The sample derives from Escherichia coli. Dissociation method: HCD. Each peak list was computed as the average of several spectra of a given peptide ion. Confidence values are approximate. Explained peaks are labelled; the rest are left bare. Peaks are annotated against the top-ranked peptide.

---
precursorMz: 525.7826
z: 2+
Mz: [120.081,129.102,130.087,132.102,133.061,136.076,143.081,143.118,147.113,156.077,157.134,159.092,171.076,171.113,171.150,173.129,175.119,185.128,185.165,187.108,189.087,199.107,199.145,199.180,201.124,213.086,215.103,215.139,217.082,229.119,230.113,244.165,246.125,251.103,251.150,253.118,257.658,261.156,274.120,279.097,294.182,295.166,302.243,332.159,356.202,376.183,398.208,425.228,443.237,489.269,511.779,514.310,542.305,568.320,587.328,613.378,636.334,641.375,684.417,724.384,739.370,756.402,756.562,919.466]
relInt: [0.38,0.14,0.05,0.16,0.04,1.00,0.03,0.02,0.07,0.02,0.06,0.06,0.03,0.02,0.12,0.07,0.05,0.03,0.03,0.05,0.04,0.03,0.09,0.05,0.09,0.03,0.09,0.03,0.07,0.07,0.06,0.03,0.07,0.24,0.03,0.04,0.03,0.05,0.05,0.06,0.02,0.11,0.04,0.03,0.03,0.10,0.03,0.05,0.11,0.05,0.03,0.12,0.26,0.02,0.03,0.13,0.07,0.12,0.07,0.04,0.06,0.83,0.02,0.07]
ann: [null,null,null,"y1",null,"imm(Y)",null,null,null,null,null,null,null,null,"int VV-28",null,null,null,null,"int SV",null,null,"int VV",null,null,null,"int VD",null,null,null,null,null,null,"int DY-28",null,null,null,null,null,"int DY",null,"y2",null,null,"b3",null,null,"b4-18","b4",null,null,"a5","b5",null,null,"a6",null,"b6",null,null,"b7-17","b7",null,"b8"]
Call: RAQSVVDYL
Posterior probability: 0.99
Elemental formula: C46H75N13O15; Monoisotopic mass: 1049.5506 Da; Taxon: Escherichia coli